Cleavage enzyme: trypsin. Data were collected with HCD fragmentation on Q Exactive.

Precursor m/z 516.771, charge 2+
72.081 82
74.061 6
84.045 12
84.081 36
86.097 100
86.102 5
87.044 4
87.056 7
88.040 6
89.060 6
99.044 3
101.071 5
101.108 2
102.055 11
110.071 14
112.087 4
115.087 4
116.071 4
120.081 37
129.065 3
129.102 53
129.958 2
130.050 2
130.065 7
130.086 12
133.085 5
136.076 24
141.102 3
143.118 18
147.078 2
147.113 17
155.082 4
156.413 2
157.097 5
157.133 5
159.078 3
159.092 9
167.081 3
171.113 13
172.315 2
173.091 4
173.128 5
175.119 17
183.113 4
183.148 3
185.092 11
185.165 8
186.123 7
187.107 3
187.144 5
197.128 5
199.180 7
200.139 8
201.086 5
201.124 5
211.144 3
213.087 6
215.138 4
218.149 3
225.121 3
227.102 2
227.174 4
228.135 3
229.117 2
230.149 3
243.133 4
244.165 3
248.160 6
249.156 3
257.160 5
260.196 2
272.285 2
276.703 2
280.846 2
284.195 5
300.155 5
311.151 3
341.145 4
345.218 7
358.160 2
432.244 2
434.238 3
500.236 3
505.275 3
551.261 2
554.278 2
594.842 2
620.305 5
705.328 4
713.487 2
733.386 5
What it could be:
  VAELDAWTK 99%
Monoisotopic mass: 1031.5288 Da
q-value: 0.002
Measured neutral mass: 1031.527 Da
Peaks accounted for: immonium V = 72.081, immonium T = 74.061, immonium E-H2O = 84.045, immonium K-NH3 = 84.081, immonium L/I = 86.097, immonium D = 88.040, immonium K = 101.108, immonium E = 102.055, y(1)-H2O = 129.102, y(1)-NH3 = 130.086, a(2) = 143.118, y(1) = 147.113, immonium W = 159.092, b(2) = 171.113, y(2)-H2O = 230.149, y(2) = 248.160, b(3) = 300.155, int ELD = 358.160, y(3) = 434.238, y(4) = 505.275, y(5) = 620.305, y(6) = 733.386